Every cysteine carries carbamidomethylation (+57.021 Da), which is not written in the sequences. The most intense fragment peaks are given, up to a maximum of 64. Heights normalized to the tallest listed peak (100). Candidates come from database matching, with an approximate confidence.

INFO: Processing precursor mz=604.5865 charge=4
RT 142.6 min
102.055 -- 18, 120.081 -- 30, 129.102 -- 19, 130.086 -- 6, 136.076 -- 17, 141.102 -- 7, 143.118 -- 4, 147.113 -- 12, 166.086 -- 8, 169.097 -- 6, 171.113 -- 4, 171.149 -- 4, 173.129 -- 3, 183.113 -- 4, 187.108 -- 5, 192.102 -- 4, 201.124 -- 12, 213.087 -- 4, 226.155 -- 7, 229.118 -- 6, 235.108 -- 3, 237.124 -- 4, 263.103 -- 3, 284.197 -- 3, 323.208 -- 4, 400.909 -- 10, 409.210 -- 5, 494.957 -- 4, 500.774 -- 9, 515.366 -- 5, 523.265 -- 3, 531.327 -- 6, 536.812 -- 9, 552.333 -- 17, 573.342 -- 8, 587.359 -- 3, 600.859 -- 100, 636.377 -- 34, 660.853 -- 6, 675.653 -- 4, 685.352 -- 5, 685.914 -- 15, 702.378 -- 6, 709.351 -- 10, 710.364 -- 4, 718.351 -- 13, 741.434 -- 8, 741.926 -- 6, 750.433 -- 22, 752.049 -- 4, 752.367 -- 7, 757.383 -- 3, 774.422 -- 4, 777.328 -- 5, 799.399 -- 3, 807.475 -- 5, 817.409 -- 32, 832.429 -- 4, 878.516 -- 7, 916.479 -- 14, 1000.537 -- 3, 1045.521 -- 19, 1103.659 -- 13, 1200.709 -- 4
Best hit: KPFSIEDVEVAPPKAYEVRIK
How sure: high, 99%
Other contenders: none in contention
Chemical formula: C112H179N27O32
Error: -1.7 ppm
Intensity explained: 79%
Bond coverage: 13 of 20
From protein: All-trans-retinol dehydrogenase [NAD(+)] ADH1B (ADH1B, P00325)
Position in protein: 20-40
Protein's organism: Homo sapiens
Precursor neutral mass: 2414.317 Da
Stretches of unproven order: K1-P2, F3-I5, P13-K14, Y16-E17, V18-I20
Peak labels: immonium E (102.055), immonium F (120.081), y_1-H2O (129.102), y_1-NH3 (130.086), immonium Y (136.076), internal AP-CO (141.102), internal VA-CO (143.118), y_1 (147.113), internal AP (169.097), internal VA (171.113), internal SI-CO (173.129), internal SI-H2O (183.113), internal SI (201.124), b_2 (226.155), internal VE (229.118), internal FS (235.108), internal PPK (323.208), y_10+++ (400.909), b_7++ (409.210), y_4 (515.366), b_9++ (523.265), y_9++ (552.333), b_5 (573.342), y_10++ (600.859), y_11++ (636.377), b_6-NH3 (685.352), y_12++ (685.914), b_6 (702.378), y_13-H2O++ (741.434), y_13-NH3++ (741.926), y_13++ (750.433), b_7-H2O (799.399), y_6 (807.475), b_7 (817.409), y_7 (878.516), b_8 (916.479), b_9 (1045.521), y_9 (1103.659), y_10 (1200.709)

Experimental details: Sample source (organism): Homo sapiens. The sample: method: Q Exactive, LC-MS/MS. Proteolysis was carried out with trypsin. Fragmentation technique: HCD.